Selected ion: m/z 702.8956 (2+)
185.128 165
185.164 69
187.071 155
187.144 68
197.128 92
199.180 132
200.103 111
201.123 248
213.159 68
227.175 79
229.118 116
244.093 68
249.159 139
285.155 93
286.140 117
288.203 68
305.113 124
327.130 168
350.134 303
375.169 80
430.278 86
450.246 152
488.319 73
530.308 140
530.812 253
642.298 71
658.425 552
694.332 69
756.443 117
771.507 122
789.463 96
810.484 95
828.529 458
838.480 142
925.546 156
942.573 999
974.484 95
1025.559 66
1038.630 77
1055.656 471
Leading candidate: DAYLNGLGLTVIR
ID confidence: secure, 99%
Molecular formula: C63H105N17O19
Monoisotopic mass: 1403.7773 Da
Precursor mass error: -0.4 ppm
Bond coverage: 8 of 12
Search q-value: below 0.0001
Source protein: DUF559 domain-containing protein (CT1879, Q8KBB0)
Taxon: Chlorobaculum tepidum
Order not shown by the fragments: D1-A2, G8-L9, T10-V11, I12-R13
Peak labels: 288.203 -> y2, 488.319 -> y4, 658.425 -> y6, 771.507 -> y7, 828.529 -> y8, 942.573 -> y9, 1055.656 -> y10, 187.071 -> b2, 350.134 -> b3, 925.546 -> y9-NH3, 1038.630 -> y10-NH3, 185.164 -> internal-VI-CO, 201.123 -> internal-TV, 213.159 -> internal-VI, 285.155 -> internal-LNG

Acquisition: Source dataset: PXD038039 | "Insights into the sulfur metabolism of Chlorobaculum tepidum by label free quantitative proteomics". The sample originates from Chlorobaculum tepidum TLS. Recorded for this sample: material: whole cell lysate; time: 20 hours post incubation. The sample was digested using trypsin. Ions fragmented via HCD.